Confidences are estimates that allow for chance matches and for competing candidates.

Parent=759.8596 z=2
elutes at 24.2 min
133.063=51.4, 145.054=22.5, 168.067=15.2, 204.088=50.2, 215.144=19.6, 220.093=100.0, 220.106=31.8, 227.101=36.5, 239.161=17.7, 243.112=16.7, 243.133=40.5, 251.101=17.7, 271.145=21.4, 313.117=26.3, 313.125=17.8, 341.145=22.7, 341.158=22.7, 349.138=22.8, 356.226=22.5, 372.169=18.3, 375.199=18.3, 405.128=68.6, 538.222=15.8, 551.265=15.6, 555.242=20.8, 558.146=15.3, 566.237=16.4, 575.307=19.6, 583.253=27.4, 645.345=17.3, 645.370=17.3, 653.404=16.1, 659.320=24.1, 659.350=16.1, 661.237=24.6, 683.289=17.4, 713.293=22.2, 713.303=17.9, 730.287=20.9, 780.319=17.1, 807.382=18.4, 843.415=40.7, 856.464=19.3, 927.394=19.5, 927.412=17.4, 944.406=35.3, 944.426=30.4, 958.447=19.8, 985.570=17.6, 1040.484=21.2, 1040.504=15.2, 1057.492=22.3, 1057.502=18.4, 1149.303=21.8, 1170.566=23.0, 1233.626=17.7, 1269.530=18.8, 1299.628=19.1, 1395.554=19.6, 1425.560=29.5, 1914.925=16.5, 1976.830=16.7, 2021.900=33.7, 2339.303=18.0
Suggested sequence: VDPENQNFLLESN (confident, 99%)
Mods: none
Chemical formula: C65H99N17O25
Monoisotopic mass: 1517.6998 Da
Intensity explained: 28%
Backbone bonds with an ion: 7 of 12
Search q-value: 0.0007
Source protein: Sodium-coupled neutral amino acid symporter 2 (SLC38A2, Q96QD8)
Location: 44-56
Organism: Homo sapiens
Order taken from the database: V1-N5, N7-F8
Ions assigned: y1 at 133.063; y2 at 220.093; internal PEN at 341.145; y3 at 349.138; b5-17 at 538.222; b5 at 555.242; y5 at 575.307; b6 at 683.289; b7-17 at 780.319; b8-17 at 927.394; b8 at 944.406; b9-17 at 1040.484; b9 at 1057.492; b10 at 1170.566; b11 at 1299.628

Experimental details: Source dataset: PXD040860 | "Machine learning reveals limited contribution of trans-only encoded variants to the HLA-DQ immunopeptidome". Source species: Homo sapiens. The sample: run type: fraction series; strain: IHW09084; material: HLA-homozygous B lymphoblastoid cells; medium: RPMI with 15% fetal bovine serum and sodium pyruvate; extract: HLA-DQ-bound peptides (SPVL3 antibody affinity eluate); fraction: RP-HPLC fraction 21. No enzymatic digestion preceded the measurement of these peptides. Instrument of acquisition: TripleTOF 5600.